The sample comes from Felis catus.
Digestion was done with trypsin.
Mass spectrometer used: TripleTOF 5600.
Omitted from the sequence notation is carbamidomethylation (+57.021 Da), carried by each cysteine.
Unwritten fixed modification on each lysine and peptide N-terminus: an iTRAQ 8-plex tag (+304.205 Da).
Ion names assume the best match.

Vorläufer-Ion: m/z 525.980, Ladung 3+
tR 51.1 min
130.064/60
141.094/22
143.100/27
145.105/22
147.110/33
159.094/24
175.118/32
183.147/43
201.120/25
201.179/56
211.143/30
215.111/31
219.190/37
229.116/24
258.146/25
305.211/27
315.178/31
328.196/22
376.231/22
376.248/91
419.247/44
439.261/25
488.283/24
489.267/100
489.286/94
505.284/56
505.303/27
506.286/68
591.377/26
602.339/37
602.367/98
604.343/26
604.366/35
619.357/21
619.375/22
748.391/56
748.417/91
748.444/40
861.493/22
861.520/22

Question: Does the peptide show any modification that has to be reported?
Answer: The answer is no.

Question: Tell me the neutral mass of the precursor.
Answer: With 1.00728 as the proton mass, (m/z − 1.00728) × 3 = 1574.918 Da.

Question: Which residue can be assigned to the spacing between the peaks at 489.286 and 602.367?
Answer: Observed difference: 113.081. Matching residue: leucine or isoleucine (L/I). Residue mass: 113.084.

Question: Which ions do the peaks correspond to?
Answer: y1 at 175.118 | y5 at 489.286 | y6 at 602.367 | b2 at 506.286 | b3 at 619.375 | b4 at 748.417 | b5 at 861.493 | y2-NH3 at 215.111 | y3-NH3 at 328.196 | b2-H2O at 488.283 | b2-NH3 at 489.267 | b3-NH3 at 602.339 | a3 at 591.377 | int(LGS) at 258.146

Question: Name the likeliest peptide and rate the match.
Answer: NSLEILLGSIGR
Certainty: 0.99

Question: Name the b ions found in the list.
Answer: b2, b3, b4 and b5.

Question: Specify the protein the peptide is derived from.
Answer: COMM domain-containing protein 3 (NFE2L3, A0ABI7YEE0), residues 245 to 256.